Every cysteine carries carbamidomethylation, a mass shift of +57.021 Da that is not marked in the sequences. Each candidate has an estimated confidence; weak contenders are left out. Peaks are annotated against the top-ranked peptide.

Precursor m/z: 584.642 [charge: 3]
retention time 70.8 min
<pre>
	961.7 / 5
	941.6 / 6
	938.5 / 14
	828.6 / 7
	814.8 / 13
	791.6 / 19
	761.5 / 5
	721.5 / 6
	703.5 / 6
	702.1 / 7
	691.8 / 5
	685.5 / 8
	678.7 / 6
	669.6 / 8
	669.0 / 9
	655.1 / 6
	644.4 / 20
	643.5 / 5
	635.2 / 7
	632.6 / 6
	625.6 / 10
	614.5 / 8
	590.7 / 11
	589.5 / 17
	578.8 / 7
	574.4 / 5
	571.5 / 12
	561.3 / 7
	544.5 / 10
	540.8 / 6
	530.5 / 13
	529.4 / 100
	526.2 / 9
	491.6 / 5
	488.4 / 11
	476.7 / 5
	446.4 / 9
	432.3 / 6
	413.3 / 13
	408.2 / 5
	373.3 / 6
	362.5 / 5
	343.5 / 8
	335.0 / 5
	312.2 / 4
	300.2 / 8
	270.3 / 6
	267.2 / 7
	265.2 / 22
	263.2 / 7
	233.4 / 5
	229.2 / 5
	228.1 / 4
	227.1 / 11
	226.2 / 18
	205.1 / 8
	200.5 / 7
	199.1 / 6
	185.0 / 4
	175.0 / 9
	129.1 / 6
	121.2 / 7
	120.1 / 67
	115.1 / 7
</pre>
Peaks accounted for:
m/z 432.3: y3 +QER
m/z 529.4: y4 +P
m/z 265.2: y4++
m/z 644.4: y5 +D
m/z 791.6: y6 +F
m/z 938.5: y7 +F
m/z 488.4: b4
m/z 589.5: b5 +T
m/z 961.7: b8 +PQF
m/z 571.5: b5-H2O
m/z 120.1: immonium F
m/z 530.5: y4 13C
Candidate: KVLFTPQFFDPQER (99%)
Modifications: none; Elemental formula: C83H122N20O22; Theoretical neutral mass: 1750.9043 Da; Share of listed intensity explained: 45%; Observed mass: 1750.904 Da; Order taken from the database: K1-F4, P6-Q7, Q12-R14

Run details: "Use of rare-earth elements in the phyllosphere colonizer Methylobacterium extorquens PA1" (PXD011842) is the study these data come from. Sample species: Methylorubrum extorquens PA1. Recorded for this sample: strain: PA1; material: bacterial cells. Protein cleavage by trypsin. Acquisition details: instrument Orbitrap Fusion, fragmentation HCD. Low-resolution MS/MS; allow 0.5 m/z on fragment masses.